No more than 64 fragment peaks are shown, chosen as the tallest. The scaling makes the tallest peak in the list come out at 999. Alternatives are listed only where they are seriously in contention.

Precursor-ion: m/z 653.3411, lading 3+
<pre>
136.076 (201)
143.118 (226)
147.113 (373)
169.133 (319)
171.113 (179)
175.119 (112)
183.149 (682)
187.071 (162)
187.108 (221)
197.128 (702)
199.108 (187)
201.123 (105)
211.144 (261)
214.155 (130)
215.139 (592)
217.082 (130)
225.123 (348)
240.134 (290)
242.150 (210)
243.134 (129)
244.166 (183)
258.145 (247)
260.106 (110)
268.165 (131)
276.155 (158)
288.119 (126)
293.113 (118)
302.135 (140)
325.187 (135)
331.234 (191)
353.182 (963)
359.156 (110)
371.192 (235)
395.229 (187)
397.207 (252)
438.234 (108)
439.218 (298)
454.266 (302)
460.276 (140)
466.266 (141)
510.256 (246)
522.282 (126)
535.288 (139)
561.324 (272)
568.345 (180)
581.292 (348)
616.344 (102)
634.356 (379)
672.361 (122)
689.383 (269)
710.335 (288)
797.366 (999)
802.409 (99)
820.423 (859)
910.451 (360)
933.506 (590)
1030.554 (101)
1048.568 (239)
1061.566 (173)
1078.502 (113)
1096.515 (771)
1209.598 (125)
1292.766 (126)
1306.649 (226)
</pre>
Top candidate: EKPTPVPIGELSEAAYEK 0.99
Modifications: none
Matched intensity: 40%
Bond coverage: 13 of 17
Specificity: one end was not made by the enzyme
Order taken from the database: E1-K2, T4-V6, G9-E10
Peak labels:
- y7, 797.366
- y10, 1096.515
- b6-H2O, 634.356
- y1, 147.113
- y8, 910.451
- y5, 581.292
- y3, 439.218
- b2-H2O, 240.134
- y6, 710.335
- internal PIGE, 397.207
- b2, 258.145
- y4, 510.256
- b10, 1048.568
- y12, 1306.649
- imm(Y), 136.076
- internal PTPV, 395.229
- y2, 276.155
- b5-H2O, 535.288
- internal PIG, 268.165
- internal SEA, 288.119
- y11, 1209.598
- y10-H2O, 1078.502
- internal SEAA, 359.156
- b4-H2O, 438.234
- b10-H2O, 1030.554
- y15 2+, 802.409

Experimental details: The sample analysed here came from Dicentrarchus labrax. Experimental condition: material: liver; time: 85 days of feeding. The proteins were cleaved with trypsin. Data were collected on Q Exactive.